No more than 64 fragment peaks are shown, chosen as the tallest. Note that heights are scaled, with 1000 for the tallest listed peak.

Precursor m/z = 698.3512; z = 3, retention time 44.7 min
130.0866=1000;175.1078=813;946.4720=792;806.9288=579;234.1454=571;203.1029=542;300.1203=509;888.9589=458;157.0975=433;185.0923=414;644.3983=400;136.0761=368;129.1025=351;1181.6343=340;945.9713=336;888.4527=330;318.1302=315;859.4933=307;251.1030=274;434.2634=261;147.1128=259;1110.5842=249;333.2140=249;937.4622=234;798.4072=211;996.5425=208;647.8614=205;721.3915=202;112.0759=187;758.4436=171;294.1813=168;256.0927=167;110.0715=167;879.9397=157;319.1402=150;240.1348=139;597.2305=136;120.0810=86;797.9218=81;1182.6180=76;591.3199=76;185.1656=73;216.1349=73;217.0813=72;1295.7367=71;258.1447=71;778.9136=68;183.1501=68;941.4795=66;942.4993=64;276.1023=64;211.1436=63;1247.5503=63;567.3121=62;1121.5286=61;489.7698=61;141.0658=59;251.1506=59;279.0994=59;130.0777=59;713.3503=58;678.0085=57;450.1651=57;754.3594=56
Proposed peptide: TTDYGNFLANHTNPLTVSK
Est. probability: 99%
PTMs: none | Mass error: +4.4 ppm | Bond coverage: 15 of 18 | Precursor neutral mass: 2092.032 Da
Matched peaks: y1 +K at 147.1128 | y2 +S at 234.1454 | y3 +V at 333.2140 | y4 +T at 434.2634 | y6 +PL at 644.3983 | y7 +N at 758.4436 | y8 +T at 859.4933 | y9 +H at 996.5425 | y10 +N at 1110.5842 | y11 +A at 1181.6343 | y11(2+) at 591.3199 | y12(2+) +L at 647.8614 | y13(2+) +F at 721.3915 | y15(2+) +GN at 806.9288 | y16(2+) +Y at 888.4527 | y17(2+) +D at 945.9713 | b2 +TT at 203.1029 | b3 +D at 318.1302 | y1-H2O at 129.1025 | y1-NH3 at 130.0866 | y2-H2O at 216.1349 | y9-H2O(2+) at 489.7698 | y15-H2O(2+) at 797.9218 | y15-NH3(2+) at 798.4072 | y16-NH3(2+) at 879.9397 | y17-NH3(2+) at 937.4622 | b2-H2O at 185.0923 | b3-H2O at 300.1203 | a2 at 175.1078 | int(PL-CO) at 183.1501 | int(PL) at 211.1436 | int(TD) at 217.0813 | int(DY-CO) at 251.1030 | int(DY) at 279.0994 | int(GNF) at 319.1402 | int(DYGN) at 450.1651 | imm(H) at 110.0715 | imm(F) at 120.0810 | imm(Y) at 136.0761 | y16(2+) iso1 at 888.9589

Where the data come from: The sample comes from Homo sapiens. Peptides were fragmented with HCD.